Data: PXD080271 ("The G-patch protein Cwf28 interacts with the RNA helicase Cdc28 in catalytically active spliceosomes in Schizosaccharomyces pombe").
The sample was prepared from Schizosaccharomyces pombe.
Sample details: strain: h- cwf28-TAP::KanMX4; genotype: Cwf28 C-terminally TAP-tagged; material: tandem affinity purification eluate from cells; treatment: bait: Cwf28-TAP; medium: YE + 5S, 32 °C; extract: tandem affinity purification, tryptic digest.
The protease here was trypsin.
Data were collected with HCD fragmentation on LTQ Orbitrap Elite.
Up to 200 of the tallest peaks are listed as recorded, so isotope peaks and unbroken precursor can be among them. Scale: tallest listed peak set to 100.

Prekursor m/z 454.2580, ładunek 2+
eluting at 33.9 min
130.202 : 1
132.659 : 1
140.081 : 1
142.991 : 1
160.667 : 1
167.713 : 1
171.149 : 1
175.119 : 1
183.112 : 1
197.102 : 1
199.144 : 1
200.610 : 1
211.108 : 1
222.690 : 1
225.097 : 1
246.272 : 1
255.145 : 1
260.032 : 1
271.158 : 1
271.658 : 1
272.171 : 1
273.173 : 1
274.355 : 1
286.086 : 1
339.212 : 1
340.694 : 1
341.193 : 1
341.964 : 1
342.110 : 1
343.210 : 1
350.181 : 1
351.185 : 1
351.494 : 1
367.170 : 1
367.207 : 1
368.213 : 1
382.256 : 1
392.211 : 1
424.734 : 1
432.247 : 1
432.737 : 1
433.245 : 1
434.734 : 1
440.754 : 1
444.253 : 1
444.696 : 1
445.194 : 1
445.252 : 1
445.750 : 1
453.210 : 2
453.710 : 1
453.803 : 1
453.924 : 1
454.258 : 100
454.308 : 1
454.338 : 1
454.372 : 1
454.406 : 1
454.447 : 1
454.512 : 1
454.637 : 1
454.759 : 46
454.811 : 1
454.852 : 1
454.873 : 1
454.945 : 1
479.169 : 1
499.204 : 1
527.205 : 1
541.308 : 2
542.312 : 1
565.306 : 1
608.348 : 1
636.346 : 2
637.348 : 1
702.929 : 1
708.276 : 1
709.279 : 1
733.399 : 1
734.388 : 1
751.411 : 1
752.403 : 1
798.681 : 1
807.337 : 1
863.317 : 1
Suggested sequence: (-17.03)-QVRPTAPR (confident)
Mods: cyclisation to pyroglutamate on the N-terminus
Formula: C39H66N14O11
Calculated monoisotopic mass: 906.5035 Da
Intensity explained: 64%
Protein's organism: Schizosaccharomyces pombe
Fragment matches:
175.12 → y1
272.17 → y2
343.21 → y3
444.25 → y4
541.31 → y5
271.16 → y5++
211.11 → b2
367.21 → b3
565.31 → b5
636.35 → b6
733.40 → b7
255.15 → y2-NH3
340.69 → y6-NH3++
350.18 → b3-NH3
183.11 → a2
339.21 → a3
608.35 → a6
445.25 → prec-H2O++
454.26 → prec++
271.66 → y5++ isotope
273.17 → y2 isotope
341.19 → y6-NH3++ isotope
351.19 → b3-NH3 isotope
368.21 → b3 isotope
445.75 → prec-H2O++ isotope
542.31 → y5 isotope
637.35 → b6 isotope